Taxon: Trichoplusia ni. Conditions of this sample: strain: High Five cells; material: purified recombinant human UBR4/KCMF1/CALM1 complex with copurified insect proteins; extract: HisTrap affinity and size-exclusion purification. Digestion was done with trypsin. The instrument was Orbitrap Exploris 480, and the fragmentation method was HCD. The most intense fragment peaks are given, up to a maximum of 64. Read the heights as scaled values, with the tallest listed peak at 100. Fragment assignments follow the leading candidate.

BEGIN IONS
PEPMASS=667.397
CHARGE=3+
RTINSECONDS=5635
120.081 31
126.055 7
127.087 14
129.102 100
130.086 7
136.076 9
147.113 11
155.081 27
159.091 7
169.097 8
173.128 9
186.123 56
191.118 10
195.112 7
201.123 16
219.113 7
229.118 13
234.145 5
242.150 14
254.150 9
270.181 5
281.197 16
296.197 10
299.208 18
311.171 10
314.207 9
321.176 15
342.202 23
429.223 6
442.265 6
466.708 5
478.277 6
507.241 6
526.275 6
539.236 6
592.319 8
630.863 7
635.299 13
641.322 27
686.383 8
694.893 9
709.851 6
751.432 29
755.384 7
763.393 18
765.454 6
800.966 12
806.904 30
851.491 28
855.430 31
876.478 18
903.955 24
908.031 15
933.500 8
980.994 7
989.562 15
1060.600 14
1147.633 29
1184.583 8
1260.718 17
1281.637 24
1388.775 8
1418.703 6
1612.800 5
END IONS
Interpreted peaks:
ion	m/z
y1-H2O+	129.102
y1-NH3+	130.086
y1+	147.113
b2-NH3+	169.097
internal TV-CO	173.128
b2+	186.123
internal TV	201.123
y2+	234.145
internal LQ	242.150
b3-H2O+	281.197
internal ITV-H2O	296.197
b3+	299.208
internal ITV	314.207
y3+	321.176
internal TVLQ	442.265
y5+	507.241
y12++	630.863
y6+	635.299
y13-NH3++	686.383
y13++	694.893
y14++	751.432
y7+	763.393
y15++	800.966
y16++	851.491
y8+	876.478
y17++	908.031
y9+	989.562
y10+	1060.600
y11+	1147.633
y12+	1260.718
y13+	1388.775
ID: GKITVLQLSALLKQADSSK 0.99
Mods: none; Matched intensity: 57%; Bond coverage: 16 of 18; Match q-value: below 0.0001; Source protein: Protein purity of essence (LOC113494523, A0A7E5VK81); Observed mass: 1999.169 Da